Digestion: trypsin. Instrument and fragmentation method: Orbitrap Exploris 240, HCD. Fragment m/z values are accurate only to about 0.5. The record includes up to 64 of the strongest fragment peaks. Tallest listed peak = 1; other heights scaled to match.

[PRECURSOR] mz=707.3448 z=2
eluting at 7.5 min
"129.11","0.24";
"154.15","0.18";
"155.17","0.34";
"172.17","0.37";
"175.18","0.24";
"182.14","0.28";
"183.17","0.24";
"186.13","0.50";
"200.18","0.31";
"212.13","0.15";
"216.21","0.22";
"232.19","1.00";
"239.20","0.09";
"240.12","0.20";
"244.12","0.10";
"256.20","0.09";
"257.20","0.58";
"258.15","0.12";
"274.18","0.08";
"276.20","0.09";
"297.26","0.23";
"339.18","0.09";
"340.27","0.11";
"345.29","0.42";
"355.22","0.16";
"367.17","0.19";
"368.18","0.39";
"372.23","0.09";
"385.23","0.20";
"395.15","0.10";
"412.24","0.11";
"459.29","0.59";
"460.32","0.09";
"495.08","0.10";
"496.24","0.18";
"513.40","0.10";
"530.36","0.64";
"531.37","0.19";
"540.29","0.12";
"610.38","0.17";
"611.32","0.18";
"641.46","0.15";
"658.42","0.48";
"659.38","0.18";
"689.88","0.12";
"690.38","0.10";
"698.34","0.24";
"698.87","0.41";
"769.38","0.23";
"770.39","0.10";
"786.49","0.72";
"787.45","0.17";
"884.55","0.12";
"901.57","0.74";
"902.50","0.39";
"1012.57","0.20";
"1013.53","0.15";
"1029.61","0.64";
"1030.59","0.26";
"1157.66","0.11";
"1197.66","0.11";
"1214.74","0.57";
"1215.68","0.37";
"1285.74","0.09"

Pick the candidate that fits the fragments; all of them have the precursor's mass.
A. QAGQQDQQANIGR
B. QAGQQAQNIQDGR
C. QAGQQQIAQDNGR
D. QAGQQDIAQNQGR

Candidate A, QAGQQDQQANIGR. Compare the matched b and y ions: 17 for A, 11 for B, 12 for C and 12 for D.

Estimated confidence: high
Matched peaks:
ion	m/z
y1	175.18
y2	232.19
y3	345.29
y4	459.29
y5	530.36
y6	658.42
y7	786.49
y8	901.57
y9	1029.61
y10	1157.66
y11	1214.74
y12	1285.74
b2	200.18
b3	257.20
b4	385.23
b5	513.40
b8	884.55
y9-NH3	1012.57
y11-NH3	1197.66
b2-H2O	182.14
b3-H2O	239.20
b3-NH3	240.12
b4-H2O	367.17
b4-NH3	368.18
b5-NH3	496.24
b6-H2O	610.38
b6-NH3	611.32
a2	172.17
precursor-H2O^2+	698.34
y4 M+1	460.32
y5 M+1	531.37
y6 M+1	659.38
y7 M+1	787.45
y8 M+1	902.50
y9-NH3 M+1	1013.53
y9 M+1	1030.59
y11 M+1	1215.68